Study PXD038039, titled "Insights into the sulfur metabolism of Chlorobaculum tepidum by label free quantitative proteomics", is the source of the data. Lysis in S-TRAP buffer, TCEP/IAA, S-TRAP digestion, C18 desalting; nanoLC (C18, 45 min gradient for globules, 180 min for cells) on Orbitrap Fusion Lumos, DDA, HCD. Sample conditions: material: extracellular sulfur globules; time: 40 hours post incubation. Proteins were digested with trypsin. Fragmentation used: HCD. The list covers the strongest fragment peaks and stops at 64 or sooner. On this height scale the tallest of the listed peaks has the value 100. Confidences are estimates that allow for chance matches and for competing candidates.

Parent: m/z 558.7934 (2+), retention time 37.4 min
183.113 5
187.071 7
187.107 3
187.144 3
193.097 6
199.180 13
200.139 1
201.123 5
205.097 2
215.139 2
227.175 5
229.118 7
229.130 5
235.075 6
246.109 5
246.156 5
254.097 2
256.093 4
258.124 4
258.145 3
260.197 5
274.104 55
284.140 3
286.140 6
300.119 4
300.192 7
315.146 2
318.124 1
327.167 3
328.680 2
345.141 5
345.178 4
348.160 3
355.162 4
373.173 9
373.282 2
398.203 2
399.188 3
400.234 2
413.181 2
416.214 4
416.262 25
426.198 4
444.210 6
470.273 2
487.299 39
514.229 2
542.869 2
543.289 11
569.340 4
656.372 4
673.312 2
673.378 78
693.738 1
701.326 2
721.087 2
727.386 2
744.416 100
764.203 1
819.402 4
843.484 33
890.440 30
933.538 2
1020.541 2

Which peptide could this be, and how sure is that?
SGEVAWAGIAR (99%)

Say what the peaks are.
| m/z | ion |
|---|---|
| 187.071 | int(GE) |
| 201.123 | int(EV-28) |
| 229.118 | int(EV) |
| 229.130 | y2-17 |
| 246.109 | a3 |
| 246.156 | y2 |
| 256.093 | b3-18 |
| 258.124 | int(AW) |
| 274.104 | b3 |
| 286.140 | int(GEV) |
| 315.146 | int(WAG) |
| 328.680 | y6-17^2 |
| 345.178 | a4 |
| 355.162 | b4-18 |
| 373.173 | b4 |
| 416.214 | a5 |
| 416.262 | y4 |
| 426.198 | b5-18 |
| 444.210 | b5 |
| 470.273 | y5-17 |
| 487.299 | y5 |
| 673.378 | y6 |
| 701.326 | b7 |
| 727.386 | y7-17 |
| 744.416 | y7 |
| 843.484 | y8 |

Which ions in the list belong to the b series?
b3, b4, b5 and b7.

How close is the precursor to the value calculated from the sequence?
The computed m/z is 558.7935; the error is therefore -0.1 ppm.

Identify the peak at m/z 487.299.
The peak at m/z 487.299 belongs to y5, i.e. the last 5 residues (AGIAR), charge 1+.

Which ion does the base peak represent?
m/z 744.416 is y7: the last 7 residues (AWAGIAR), charge 1+.